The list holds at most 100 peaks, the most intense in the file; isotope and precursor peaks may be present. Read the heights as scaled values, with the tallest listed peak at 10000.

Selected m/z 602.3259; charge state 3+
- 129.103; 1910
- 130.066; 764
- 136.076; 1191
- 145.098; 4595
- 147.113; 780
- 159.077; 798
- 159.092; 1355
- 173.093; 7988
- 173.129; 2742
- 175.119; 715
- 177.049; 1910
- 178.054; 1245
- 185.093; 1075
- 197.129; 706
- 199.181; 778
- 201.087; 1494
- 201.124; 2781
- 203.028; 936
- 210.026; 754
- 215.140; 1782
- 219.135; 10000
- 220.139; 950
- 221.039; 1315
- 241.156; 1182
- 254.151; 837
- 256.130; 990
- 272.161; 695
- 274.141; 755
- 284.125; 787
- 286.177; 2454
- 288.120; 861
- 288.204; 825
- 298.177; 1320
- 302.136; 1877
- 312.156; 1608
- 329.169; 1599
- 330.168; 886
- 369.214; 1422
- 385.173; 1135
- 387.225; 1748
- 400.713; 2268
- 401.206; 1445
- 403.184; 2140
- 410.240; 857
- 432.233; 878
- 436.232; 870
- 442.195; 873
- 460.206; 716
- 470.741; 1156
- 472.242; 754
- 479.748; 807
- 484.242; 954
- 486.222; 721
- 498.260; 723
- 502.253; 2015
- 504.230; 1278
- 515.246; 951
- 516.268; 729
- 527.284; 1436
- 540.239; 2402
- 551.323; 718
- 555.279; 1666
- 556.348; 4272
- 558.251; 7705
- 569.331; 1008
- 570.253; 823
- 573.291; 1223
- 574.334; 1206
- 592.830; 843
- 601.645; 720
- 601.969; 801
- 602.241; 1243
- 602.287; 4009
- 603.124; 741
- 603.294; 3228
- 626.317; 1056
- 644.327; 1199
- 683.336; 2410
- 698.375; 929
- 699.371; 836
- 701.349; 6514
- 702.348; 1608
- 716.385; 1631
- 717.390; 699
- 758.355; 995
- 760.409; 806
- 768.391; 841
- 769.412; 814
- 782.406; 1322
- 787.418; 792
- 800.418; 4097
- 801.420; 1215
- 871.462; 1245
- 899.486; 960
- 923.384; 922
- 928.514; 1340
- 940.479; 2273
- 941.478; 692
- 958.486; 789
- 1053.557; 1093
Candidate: TAITDAAGVASLLTTAETV
Confidence: confident
PTMs: none; Monoisotopic mass: 1803.9466 Da; Precursor mass error: +5.1 ppm; Share of listed intensity explained: 51%; Cleavages seen: 11 of 18; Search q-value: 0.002; Measured neutral mass: 1803.956 Da; Peptide ends: one end was not made by the enzyme; Order not fixed by the main ion series: T1-A2, L12-E17, T18-V19
Ion assignments: {"219.135": "y2", "173.093": "b2", "701.349": "b8", "145.098": "a2", "800.418": "b9", "201.124": "y2-H2O", "286.177": "b3", "683.336": "b8-H2O", "940.479": "b11-H2O", "403.184": "internal-TTAE", "502.253": "b5", "302.136": "internal-TAE", "215.140": "internal-IT", "387.225": "b4", "555.279": "b6-H2O", "716.385": "y7-H2O", "702.348": "b8+i", "201.087": "internal-AE", "401.206": "y4-H2O", "369.214": "b4-H2O", "782.406": "b9-H2O", "871.462": "b10", "573.291": "b6", "801.420": "b9+i", "644.327": "b7", "1053.557": "b12-H2O", "626.317": "b7-H2O", "256.130": "internal-TTA-H2O", "484.242": "b5-H2O", "220.139": "y2+i", "330.168": "y3-H2O", "288.120": "internal-TDA", "254.151": "internal-ASL-H2O", "159.077": "internal-AS", "958.486": "b11", "284.125": "internal-TAE-H2O", "274.141": "internal-TTA", "197.129": "internal-IT-H2O", "717.390": "y7-H2O+i", "272.161": "internal-ASL", "941.478": "b11-H2O+i"}

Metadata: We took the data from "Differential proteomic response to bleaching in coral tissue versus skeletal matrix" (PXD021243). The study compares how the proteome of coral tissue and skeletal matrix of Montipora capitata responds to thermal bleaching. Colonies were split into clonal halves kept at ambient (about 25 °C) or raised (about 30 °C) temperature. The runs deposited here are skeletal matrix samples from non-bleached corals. Experimental condition: organism: Montipora capitata; material: skeletal matrix; treatment: non-bleached. Cleavage enzyme: trypsin. Recorded with HCD fragmentation (instrument: Q Exactive).